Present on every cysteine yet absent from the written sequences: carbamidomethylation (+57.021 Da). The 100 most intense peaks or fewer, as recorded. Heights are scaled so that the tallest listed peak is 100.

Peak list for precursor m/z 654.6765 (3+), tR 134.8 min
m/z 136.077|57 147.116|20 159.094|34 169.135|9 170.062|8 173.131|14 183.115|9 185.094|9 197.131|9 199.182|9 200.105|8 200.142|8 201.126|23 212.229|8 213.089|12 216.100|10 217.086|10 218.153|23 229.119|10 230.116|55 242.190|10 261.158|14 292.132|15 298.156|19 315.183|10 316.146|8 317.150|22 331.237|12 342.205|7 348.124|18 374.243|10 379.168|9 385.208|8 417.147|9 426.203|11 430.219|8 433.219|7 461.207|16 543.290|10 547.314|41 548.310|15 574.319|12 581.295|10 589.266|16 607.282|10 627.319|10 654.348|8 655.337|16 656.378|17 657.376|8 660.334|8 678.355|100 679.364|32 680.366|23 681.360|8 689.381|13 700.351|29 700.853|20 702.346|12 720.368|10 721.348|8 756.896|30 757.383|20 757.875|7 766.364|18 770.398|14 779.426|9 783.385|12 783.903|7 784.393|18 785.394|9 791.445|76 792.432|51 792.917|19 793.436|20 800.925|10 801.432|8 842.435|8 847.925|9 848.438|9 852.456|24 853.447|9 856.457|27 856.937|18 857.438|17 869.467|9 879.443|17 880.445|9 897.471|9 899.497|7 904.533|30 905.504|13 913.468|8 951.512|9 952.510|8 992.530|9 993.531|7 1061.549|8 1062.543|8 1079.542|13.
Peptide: EVSQYIYQVYDSILKN, probability 99%
PTMs: none; Chemical formula: C90H136N20O29; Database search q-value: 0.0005; Source protein: AP-2 complex subunit beta (AP2B1, P63010); Position in protein: 922-937; Observed mass: 1961.008 Da; Residues the ladder does not order: E1-V2, Q4-Y5, Y7-Q8, D11-I13, K15-N16
Labelled peaks:
Imm-Y	136.08
a2	201.13
b2	229.12
y2	261.16
b3	316.15
y3	374.24
b4-H2O	426.20
b5-H2O	589.27
b5	607.28
y11²⁺	678.36
y6	689.38
b6-H2O	702.35
b6	720.37
y7	852.46
y8	951.51
y8 M+1	952.51
y9-H2O	1061.55

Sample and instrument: In terms of species, the sample is from Homo sapiens. Sample conditions: strain: HK-2; material: cells. Peptides were generated by digestion with trypsin. Fragmentation: HCD; instrument: Q Exactive.